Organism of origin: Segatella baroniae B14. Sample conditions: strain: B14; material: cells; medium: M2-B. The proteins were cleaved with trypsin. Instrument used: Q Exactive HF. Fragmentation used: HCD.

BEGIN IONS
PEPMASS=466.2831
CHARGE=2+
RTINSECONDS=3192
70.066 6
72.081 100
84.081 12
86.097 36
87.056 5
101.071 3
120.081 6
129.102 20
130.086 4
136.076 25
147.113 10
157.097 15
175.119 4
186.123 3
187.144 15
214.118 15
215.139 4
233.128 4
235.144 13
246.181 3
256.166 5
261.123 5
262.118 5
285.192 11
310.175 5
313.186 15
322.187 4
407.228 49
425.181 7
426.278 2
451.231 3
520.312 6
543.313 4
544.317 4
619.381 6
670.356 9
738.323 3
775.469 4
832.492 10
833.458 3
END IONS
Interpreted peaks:
- 147.113: y1 +K
- 310.175: y2 +Y
- 407.228: y3 +P
- 520.312: y4 +I
- 619.381: y5 +V
- 775.469: y7 +GV
- 832.492: y8 +G
- 157.097: b2 +VG
- 214.118: b3 +G
- 313.186: b4 +V
- 130.086: y1-NH3
- 129.102: a2
- 186.123: a3
- 285.192: a4
- 233.128: int PY-CO
- 256.166: int GVV
- 261.123: int PY
- 70.066: imm(P)
- 72.081: imm(V)
- 84.081: imm(K-NH3)
- 86.097: imm(L/I)
- 136.076: imm(Y)
Peptide call: VGGVVIPYK
Est. probability: 0.99
Also possible: nothing close
Modified residues: none
Monoisotopic mass: 930.5539 Da
Bond coverage: 8 of 8
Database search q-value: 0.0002
Protein: Phosphoglucomutase/phosphomannomutase family protein (PBR_1984, D8DWF2)